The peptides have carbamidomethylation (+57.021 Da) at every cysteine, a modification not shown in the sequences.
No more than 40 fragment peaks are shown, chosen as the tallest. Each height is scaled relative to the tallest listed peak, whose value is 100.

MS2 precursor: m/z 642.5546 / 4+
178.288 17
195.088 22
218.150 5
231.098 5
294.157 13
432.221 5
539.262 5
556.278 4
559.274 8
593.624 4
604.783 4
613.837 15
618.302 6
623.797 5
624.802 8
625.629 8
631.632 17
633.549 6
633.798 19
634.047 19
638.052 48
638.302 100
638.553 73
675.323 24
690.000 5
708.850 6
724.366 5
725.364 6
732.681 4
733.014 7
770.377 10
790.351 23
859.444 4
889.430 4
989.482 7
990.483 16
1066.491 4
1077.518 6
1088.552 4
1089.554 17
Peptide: EELERENNHLKEQQN[+0.9840]GWQER
Match probability: 90%
Other candidates: nothing close
Elemental formula: C106H163N35O40
Precursor error: +3.8 ppm
Share of listed intensity explained: 59%
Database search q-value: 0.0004
Protein: Cell division protein ZapB (zapB, P0AF38)
Location: 51-70
Neutral mass: 2566.189 Da
Order not fixed by the main ion series: E4-H9, L10-Q14, Q18-R20
Identified fragments:
mz,ion
231.098,a2
432.221,y3
618.302,y4
623.797,b10-H2O^2
631.632,b15^3
638.052,prec-H2O^4
638.302,prec-NH3^4
638.553,prec-NH3^4 isotope
675.323,y5
708.850,y11^2
732.681,y17^3
733.014,y17^3 isotope
770.377,y18^3
790.351,y6
889.430,b14^2

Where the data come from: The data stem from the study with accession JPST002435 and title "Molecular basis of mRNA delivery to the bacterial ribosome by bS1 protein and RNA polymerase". The biological source of the sample is Escherichia coli. Conditions of this sample: fraction: peptide SEC fraction 11. Digested with trypsin. Setup: Orbitrap Fusion Lumos, HCD.